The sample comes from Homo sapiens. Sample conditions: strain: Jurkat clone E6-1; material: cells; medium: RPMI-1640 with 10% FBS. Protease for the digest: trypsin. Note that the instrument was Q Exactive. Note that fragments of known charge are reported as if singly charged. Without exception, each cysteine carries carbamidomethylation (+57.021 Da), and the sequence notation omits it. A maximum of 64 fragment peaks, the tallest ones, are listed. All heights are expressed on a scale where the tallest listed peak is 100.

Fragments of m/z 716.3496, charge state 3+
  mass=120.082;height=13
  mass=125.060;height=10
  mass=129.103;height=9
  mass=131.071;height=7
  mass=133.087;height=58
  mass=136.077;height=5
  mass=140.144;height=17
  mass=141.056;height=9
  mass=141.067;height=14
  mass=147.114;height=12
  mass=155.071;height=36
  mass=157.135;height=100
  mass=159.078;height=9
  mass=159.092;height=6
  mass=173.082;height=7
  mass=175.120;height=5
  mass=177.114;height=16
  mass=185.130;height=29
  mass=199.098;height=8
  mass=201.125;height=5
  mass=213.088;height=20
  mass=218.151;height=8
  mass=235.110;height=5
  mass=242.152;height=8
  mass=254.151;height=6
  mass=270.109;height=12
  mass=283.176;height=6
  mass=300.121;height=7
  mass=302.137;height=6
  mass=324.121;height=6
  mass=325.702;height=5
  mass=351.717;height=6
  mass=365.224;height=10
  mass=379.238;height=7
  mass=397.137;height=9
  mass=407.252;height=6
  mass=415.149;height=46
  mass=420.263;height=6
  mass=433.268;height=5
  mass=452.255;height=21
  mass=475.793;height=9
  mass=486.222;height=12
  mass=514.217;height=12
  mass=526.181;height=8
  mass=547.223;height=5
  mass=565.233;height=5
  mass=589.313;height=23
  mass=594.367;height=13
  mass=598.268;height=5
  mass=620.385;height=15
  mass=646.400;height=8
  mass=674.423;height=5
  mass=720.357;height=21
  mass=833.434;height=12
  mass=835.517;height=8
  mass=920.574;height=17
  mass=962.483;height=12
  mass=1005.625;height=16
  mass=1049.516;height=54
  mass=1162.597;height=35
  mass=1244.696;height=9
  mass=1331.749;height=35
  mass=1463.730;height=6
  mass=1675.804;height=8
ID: AIGTEPDSDVLSEIMHSFAK
Certainty: almost certain
Other contenders: none in contention
PTMs: none | Calculated monoisotopic mass: 2146.0252 Da | Mass error: +0.8 ppm | Matched intensity: 54% | Bonds covered: 14 of 19 | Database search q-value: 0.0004 | Protein: Importin-5 (IPO5, O00410) | Measured neutral mass: 2146.027 Da
Peaks accounted for: [(157.14, "a2"), (1049.52, "y9"), (415.15, "int PDSD"), (1162.60, "y10"), (185.13, "b2"), (589.31, "y5"), (452.26, "y4"), (720.36, "y6"), (213.09, "int PD"), (141.07, "int GT-H2O"), (120.08, "F immonium"), (147.11, "y1"), (833.43, "y7"), (514.22, "int PDSDV"), (962.48, "y8"), (365.22, "y3"), (129.10, "y1-H2O"), (159.08, "int GT"), (242.15, "b3"), (1675.80, "y15"), (218.15, "y2"), (300.12, "int PDS"), (1463.73, "y13"), (302.14, "int SDV"), (235.11, "int SF"), (201.13, "y2-NH3")]